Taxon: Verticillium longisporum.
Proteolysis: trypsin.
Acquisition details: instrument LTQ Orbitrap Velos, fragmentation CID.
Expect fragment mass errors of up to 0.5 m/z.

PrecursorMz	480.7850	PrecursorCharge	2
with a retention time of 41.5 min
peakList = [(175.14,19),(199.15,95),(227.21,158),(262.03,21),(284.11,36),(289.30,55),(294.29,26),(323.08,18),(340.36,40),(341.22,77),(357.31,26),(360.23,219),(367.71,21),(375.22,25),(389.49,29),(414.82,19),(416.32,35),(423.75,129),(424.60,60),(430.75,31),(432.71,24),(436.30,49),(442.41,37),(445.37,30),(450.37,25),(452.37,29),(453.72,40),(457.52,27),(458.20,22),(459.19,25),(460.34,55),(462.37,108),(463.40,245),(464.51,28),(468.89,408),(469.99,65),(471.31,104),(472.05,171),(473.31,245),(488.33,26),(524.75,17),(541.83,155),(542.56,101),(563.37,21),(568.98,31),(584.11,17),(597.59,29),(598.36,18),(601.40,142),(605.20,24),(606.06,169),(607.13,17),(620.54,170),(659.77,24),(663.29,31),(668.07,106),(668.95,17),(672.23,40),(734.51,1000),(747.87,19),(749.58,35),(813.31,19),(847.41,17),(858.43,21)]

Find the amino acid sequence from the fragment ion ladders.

For the precursor at m/z 480.7850 in charge state 2+, the neutral mass is 959.555 Da.

Stepping through the y ions from the C-terminus, beginning from water plus a proton (19.018):
y1 175.14: +156.12 = R
y2 289.30: +114.16 = N
y3 360.23: +70.93 = A
y4 473.31: +113.08 = L/I
y5 620.54: +147.23 = F
y6 734.51: +113.97 = N
Gap between the last y ion and the whole peptide (MH+): 226.05 = a gap consistent with E + P, or L/I + L/I

b ladder from the N-terminus, baseline proton = 1.007:
b2 227.21: +226.20 = a gap consistent with E + P, or L/I + L/I
b3 341.22: +114.01 = N
b4 488.33: +147.11 = F
b5 601.40: +113.07 = L/I
How far from the last b ion to MH+ minus water? 341.15 = unidentified residues

Combined: {226.20}NFLANR. These steps give only the mass of each gap. I and L are not distinguished.

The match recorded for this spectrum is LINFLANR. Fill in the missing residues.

LI accounts for the 226.20 gap (calc. 226.168).
Calculated mass 959.555 Da; observed 959.555 Da.

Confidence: 99%
Peak annotations: y1+ 175.14 | a2+ 199.15 | b2+ 227.21 | y2+ 289.30 | b3+ 341.22 | y3+ 360.23 | y6++ 367.71 | a4+ 460.34 | b4-NH3+ 471.31 | p-H2O++ 472.05 | y4+ 473.31 | b4+ 488.33 | b5+ 601.40 | y5+ 620.54 | y6+ 734.51